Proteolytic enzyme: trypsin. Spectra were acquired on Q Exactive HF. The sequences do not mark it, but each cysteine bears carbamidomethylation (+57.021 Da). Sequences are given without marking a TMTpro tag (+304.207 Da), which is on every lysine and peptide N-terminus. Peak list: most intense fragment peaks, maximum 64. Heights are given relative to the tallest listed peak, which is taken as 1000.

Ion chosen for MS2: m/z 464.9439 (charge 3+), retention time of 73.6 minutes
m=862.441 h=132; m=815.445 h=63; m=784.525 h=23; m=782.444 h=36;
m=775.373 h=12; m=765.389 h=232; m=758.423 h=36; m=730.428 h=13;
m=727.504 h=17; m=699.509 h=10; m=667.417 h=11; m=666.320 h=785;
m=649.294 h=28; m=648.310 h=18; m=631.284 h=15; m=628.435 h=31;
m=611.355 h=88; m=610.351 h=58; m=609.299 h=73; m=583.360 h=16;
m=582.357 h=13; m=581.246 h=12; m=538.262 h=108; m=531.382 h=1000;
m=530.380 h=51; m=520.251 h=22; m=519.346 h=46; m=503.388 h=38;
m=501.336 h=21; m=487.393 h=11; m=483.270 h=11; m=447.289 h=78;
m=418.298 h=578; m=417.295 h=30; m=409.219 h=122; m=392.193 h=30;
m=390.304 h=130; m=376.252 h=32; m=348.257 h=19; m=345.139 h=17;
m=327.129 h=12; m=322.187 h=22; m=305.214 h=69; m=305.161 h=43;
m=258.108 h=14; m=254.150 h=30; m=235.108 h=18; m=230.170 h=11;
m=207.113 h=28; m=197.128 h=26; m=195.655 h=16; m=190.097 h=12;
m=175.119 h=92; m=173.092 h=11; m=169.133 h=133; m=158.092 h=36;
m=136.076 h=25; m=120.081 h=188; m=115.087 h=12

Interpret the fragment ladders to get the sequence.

The 3+ precursor ion, m/z 464.9439, has neutral mass 1391.810 Da.

The y-ion series, read from the C-terminus, with a start of 19.018 (water plus a proton):
y1 175.119: +156.101 = R
y2 322.187: +147.068 = F
y3 409.219: +87.032 = S
y4 538.262: +129.043 = E
y5 609.299: +71.037 = A
y6 666.320: +57.021 = G
y7 765.389: +99.069 = V
y8 862.441: +97.052 = P
MH+ minus the last y ion: 530.38 = perhaps L/I + L/I, after taking off the terminal +304.21

b ladder, read from the N-terminal end, beginning with a proton (1.007):
b1 418.298: +417.291 = L/I with the terminal +304.21
b2 531.382: +113.084 = L/I
b3 628.435: +97.053 = P
b4 727.504: +99.069 = V
b5 784.525: +57.021 = G

The sequence assigned to this spectrum is ILPVGAESFR, and its computed mass is 1391.810 Da. The mass differences alone cannot distinguish L from I.

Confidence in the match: 99%
Peak labels: 175.12 [y1]; 322.19 [y2]; 409.22 [y3]; 538.26 [y4]; 609.30 [y5]; 666.32 [y6]; 765.39 [y7]; 862.44 [y8]; 418.30 [b1]; 531.38 [b2]; 628.44 [b3]; 727.50 [b4]; 784.53 [b5]; 158.09 [y1-NH3]; 305.16 [y2-NH3]; 392.19 [y3-NH3]; 520.25 [y4-H2O]; 648.31 [y6-H2O]; 649.29 [y6-NH3]; 390.30 [a1]; 503.39 [a2]; 699.51 [a4]; 169.13 [internal-PV-CO]; 197.13 [internal-PV]; 207.11 [internal-SF-CO]; 235.11 [internal-SF]; 254.15 [internal-PVG]; 258.11 [internal-GAE]; 345.14 [internal-GAES]; 120.08 [immonium F]; 305.21 [tag ion]